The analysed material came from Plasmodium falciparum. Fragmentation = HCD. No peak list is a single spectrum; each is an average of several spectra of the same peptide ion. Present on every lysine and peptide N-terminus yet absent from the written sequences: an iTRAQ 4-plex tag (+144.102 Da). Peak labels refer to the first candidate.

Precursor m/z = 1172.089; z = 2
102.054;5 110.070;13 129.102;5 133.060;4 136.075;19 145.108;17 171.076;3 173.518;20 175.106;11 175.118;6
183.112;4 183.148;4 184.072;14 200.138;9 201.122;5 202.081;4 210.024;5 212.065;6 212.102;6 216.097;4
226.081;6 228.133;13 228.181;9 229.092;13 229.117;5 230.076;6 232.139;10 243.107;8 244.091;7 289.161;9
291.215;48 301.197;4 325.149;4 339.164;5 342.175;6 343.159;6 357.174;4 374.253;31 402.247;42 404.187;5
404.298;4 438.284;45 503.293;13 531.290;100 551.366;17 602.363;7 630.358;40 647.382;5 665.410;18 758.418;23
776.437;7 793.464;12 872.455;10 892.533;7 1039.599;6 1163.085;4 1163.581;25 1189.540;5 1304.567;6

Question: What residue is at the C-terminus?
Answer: Residue: lysine (K).

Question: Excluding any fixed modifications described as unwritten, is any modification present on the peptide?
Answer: Nope.

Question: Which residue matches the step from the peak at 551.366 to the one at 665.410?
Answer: A difference of 114.044 is observed; it matches asparagine (N), residue mass 114.043.

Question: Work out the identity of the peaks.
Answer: y1 at 291.215, y2 at 438.284, y3 at 551.366, y4 at 665.410, y5 at 793.464, y6 at 892.533, y7 at 1039.599, b1 at 232.139, b2 at 289.161, b3 at 402.247, b4 at 531.290, b5 at 630.358, b6 at 758.418, b7 at 872.455, b10 at 1189.540, b11 at 1304.567, y5-NH3 at 776.437, a3 at 374.253, a4 at 503.293, a5 at 602.363, precursor-H2O^2+ at 1163.085, precursor-NH3^2+ at 1163.581, internal NS-H2O at 184.072, internal VQ-CO at 200.138, internal EV-CO at 201.122, internal NS at 202.081, internal VQ at 228.133, internal EV at 229.117, internal QN at 243.107, internal EVQ-H2O at 339.164, internal VQN at 342.175, internal EVQ at 357.174, immonium E at 102.054, intact tag at 145.108

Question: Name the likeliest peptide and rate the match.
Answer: SGLEVQNSDDDFVQNLFK [very strong, 99%]

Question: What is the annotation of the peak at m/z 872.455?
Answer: The peak at m/z 872.455 is b7: the first 7 residues (SGLEVQN), charge 1+.

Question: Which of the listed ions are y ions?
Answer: y1, y2, y3, y4, y5, y6 and y7.

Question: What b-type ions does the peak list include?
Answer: b1, b2, b3, b4, b5, b6, b7, b10 and b11.